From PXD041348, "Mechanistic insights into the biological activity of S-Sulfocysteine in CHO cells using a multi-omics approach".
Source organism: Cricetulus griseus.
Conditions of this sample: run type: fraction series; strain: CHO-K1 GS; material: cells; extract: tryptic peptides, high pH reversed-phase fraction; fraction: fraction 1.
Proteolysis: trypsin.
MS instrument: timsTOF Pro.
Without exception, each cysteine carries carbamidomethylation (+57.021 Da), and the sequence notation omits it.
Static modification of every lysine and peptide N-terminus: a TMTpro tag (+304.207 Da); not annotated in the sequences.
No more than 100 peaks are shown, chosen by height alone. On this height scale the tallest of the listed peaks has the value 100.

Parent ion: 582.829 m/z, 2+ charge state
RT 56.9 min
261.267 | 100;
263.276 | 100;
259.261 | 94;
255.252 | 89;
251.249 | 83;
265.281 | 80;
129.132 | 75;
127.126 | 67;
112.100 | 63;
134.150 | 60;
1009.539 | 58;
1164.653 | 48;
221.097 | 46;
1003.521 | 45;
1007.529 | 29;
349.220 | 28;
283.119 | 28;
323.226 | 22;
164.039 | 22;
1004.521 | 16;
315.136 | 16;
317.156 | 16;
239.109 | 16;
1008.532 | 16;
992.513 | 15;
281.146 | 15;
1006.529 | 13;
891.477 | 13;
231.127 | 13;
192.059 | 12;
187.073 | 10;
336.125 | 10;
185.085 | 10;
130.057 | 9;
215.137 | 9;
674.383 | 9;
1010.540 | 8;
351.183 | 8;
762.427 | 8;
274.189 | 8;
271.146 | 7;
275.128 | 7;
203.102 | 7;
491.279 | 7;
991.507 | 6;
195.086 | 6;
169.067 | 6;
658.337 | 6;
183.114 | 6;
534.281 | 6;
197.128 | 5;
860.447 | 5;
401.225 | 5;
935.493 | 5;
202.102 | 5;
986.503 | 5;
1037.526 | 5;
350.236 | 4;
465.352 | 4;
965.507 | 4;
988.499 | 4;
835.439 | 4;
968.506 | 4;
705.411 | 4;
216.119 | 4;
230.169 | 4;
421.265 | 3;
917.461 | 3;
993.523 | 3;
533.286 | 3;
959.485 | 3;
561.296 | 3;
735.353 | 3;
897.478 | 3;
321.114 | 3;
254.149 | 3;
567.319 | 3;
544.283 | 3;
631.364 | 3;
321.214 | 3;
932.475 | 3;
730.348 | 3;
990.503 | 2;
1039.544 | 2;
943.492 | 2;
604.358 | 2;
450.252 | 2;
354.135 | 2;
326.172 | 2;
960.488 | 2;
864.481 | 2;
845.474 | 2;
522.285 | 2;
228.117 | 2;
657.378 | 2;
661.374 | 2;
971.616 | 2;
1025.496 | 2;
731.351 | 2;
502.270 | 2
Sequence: GELTGEVR
Assignment confidence: 0.45
Close rivals: GEITGEVR - 0.45
The sequence fits with Ile and with Leu.
Observed mass: 1163.643 Da
Fragment ions under the best match: {"127.13": "tag reporter", "129.13": "tag reporter", "134.15": "tag reporter", "274.19": "y2", "491.28": "b2", "544.28": "y5-17", "561.30": "y5", "604.36": "b3", "674.38": "y6", "705.41": "b4", "762.43": "b5", "891.48": "b6", "1164.65": "precursor"}